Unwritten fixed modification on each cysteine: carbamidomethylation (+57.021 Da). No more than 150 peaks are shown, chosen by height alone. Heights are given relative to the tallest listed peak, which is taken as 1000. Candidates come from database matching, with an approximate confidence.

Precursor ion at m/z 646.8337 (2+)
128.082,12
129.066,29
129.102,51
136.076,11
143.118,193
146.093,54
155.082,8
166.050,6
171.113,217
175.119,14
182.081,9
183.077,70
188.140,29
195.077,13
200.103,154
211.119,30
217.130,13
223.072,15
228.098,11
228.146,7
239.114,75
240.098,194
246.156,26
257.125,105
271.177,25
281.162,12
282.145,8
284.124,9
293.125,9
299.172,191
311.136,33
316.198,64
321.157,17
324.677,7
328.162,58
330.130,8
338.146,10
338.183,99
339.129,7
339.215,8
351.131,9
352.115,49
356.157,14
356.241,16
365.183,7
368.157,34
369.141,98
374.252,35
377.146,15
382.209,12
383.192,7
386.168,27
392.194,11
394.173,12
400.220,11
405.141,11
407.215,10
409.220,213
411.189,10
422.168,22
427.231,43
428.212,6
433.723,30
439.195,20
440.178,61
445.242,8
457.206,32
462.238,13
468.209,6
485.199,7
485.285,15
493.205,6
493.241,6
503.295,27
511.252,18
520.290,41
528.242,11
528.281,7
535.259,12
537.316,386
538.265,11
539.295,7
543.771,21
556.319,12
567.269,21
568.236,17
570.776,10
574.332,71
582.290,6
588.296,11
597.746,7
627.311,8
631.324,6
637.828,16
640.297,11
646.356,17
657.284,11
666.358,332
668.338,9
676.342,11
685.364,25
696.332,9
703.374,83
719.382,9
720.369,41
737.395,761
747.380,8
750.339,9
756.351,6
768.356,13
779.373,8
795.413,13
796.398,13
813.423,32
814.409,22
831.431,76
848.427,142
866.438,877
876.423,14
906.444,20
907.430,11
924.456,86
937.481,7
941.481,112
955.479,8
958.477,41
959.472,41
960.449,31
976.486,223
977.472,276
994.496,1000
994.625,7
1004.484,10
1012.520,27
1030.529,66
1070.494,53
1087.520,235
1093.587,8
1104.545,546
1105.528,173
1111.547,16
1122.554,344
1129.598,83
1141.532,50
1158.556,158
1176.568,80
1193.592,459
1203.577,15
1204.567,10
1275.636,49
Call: VAQQEAEKARY
Confidence in the match: confident, 99%
Mods: none
Monoisotopic mass: 1291.6521 Da
Precursor error: +0.6 ppm
Intensity explained: 71%
Species: Caenorhabditis elegans
Precursor neutral mass: 1291.653 Da
Cleavage: one end was not made by the enzyme
Residues the ladder does not order: none
Peak identities: 136.076 imm(Y) | 143.118 a2 | 171.113 b2 | 182.081 y1 | 200.103 AQ internal | 228.146 AR internal | 257.125 QQ internal | 271.177 a3 | 281.162 b3-H2O | 282.145 b3-NH3 | 299.172 b3 | 321.157 y2-NH3 | 324.677 y5-H2O++ | 328.162 AQQ internal | 330.130 EAE internal | 338.183 y2 | 356.241 KAR internal | 368.157 QQE-H2O internal | 386.168 QQE internal | 392.194 y3-NH3 | 400.220 AEKA internal | 409.220 y3 | 427.231 b4 | 433.723 y7++ | 457.206 AQQE internal | 485.285 EKAR internal | 520.290 y4-NH3 | 537.316 y4 | 538.265 b5-H2O | 588.296 y10-H2O++ | 627.311 b6 | 637.828 prec-H2O++ | 666.358 y5 | 719.382 y6-H2O | 720.369 y6-NH3 | 737.395 y6 | 756.351 b7 | 848.427 y7-H2O | 866.438 y7 | 937.481 b9-H2O | 955.479 b9 | 976.486 y8-H2O | 977.472 y8-NH3 | 994.496 y8 | 1104.545 y9-H2O | 1105.528 y9-NH3 | 1122.554 y9 | 1176.568 y10-NH3 | 1193.592 y10

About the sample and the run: Species sampled: Caenorhabditis elegans. The sample: strain: syp-4::ha(ie29); gfp::cosa-1(meIs8); genotype: HA-tagged SYP-4, GFP-tagged COSA-1; material: meiotic nuclei from germline; time: young adult (48 hours after L1); medium: peptone-enriched nematode growth medium with E. coli OP50; treatment: bait: anti-HA antibody (SYP-4::HA); extract: anti-HA immunoprecipitation, in-gel digestion. Digested with chymotrypsin.